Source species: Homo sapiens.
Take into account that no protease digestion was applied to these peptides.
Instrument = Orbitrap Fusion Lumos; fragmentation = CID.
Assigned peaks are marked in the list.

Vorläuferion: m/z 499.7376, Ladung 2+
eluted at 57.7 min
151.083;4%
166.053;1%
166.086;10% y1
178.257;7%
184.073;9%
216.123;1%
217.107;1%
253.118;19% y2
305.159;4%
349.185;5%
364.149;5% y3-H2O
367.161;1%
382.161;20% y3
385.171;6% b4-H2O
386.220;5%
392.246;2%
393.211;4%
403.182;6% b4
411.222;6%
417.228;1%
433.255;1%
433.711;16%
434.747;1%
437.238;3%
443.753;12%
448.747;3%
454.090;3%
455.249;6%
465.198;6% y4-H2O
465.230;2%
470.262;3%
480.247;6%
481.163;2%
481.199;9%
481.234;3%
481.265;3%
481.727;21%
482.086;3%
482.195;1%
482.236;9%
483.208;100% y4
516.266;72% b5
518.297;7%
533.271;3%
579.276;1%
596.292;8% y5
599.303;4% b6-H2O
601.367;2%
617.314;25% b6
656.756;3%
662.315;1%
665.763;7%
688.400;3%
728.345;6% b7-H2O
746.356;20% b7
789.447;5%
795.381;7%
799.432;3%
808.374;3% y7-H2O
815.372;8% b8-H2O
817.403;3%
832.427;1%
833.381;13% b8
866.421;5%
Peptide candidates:
* TATEITESF, probability 0.99
Precursor mass error: +0.2 ppm; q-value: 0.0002; Protein: Intermembrane lipid transfer protein VPS13C (VPS13C, Q709C8); Position in protein: 2256-2264; Species: Homo sapiens; Order not shown by the fragments: T1-E4